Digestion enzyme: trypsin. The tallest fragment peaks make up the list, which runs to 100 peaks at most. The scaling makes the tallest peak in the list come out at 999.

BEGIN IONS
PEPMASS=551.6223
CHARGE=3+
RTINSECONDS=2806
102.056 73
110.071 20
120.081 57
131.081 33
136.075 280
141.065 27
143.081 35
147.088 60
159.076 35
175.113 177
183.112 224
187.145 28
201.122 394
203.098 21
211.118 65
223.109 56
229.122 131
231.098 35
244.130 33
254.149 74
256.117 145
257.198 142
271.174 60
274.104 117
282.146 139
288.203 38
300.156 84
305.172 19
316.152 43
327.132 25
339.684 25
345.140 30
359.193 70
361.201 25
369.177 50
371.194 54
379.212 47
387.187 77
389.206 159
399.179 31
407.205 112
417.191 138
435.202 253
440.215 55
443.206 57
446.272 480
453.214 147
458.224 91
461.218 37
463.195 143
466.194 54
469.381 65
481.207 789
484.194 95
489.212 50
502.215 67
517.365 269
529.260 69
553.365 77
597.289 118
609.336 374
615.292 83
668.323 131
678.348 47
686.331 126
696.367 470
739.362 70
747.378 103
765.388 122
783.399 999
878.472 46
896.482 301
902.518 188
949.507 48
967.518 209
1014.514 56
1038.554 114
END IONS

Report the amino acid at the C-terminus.
Arginine, symbol R.

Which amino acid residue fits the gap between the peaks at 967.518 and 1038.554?
Gap of 71.036 observed, consistent with residue mass 71.037 for alanine (A).

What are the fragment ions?
288.203,y2 +IR
446.272,y4 +GT
609.336,y5 +Y
305.172,y5²⁺
696.367,y6 +S
783.399,y7 +S
896.482,y8 +L
967.518,y9 +A
1038.554,y10 +A
300.156,b3 +EVA
387.187,b4 +S
502.215,b5 +D
615.292,b6 +I
686.331,b7 +A
271.174,y2-NH3
678.348,y6-H2O
339.684,y6-H2O²⁺
765.388,y7-H2O
878.472,y8-H2O
949.507,y9-H2O
282.146,b3-H2O
369.177,b4-H2O
597.289,b6-H2O
668.323,b7-H2O
739.362,b8-H2O
102.056,a1
201.122,a2
359.193,a4
131.081,AS-CO internal
141.065,AS-H2O internal
143.081,AA internal
159.076,AS internal
274.104,ASD internal
316.152,SDI internal
371.194,DIAA internal
136.075,imm(Y)

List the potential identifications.
EVASDIAALSSYGTIR
Match confidence: near certain
Next best: -

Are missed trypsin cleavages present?
It has none.